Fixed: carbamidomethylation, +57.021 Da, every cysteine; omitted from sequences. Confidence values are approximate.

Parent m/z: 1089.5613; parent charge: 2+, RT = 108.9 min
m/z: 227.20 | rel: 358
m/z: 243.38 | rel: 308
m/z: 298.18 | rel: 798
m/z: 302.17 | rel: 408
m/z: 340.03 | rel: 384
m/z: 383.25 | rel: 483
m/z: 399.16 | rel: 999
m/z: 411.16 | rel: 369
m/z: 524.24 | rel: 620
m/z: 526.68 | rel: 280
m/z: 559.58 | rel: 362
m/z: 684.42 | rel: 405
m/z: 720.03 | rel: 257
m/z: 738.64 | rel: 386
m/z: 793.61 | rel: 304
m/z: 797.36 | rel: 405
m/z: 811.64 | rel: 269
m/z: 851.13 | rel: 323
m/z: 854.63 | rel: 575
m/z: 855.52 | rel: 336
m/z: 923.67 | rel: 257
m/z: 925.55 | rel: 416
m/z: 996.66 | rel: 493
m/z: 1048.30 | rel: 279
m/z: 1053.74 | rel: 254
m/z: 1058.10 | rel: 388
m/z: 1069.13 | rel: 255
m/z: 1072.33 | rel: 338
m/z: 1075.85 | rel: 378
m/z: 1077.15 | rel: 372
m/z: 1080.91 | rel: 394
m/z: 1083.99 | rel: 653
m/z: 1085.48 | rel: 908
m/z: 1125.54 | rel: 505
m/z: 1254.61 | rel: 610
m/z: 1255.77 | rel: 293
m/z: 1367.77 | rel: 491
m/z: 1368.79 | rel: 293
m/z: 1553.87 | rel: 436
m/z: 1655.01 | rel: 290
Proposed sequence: APEILTWLEEAAGLREPPEG [very high, 99%]
Formula: C98H152N24O32 | Backbone bonds with an ion: 14 of 19 | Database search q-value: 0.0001 | From protein: Response regulator (BK022_16860, A0A1S1P3W7) | Neutral mass: 2177.108 Da
Labelled peaks: 298.18 (b3), 302.17 (y3), 383.25 (a4), 399.16 (y4), 411.16 (b4), 524.24 (b5), 684.42 (y6), 793.61 (b7-H2O), 797.36 (y7), 811.64 (b7), 854.63 (y8), 855.52 (y8 iso1), 925.55 (y9), 996.66 (y10), 1053.74 (b9), 1080.91 (prec-H2O(2+)), 1125.54 (y11), 1254.61 (y12), 1255.77 (y12 iso1), 1367.77 (y13), 1368.79 (y13 iso1), 1553.87 (y14), 1655.01 (y15)

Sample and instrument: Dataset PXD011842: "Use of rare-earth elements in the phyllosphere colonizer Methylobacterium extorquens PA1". Species sampled: Methylorubrum extorquens PA1. Proteins were digested with trypsin. Fragmentation: HCD; instrument: Orbitrap Fusion. MS2 resolution: low (0.5 m/z tolerance).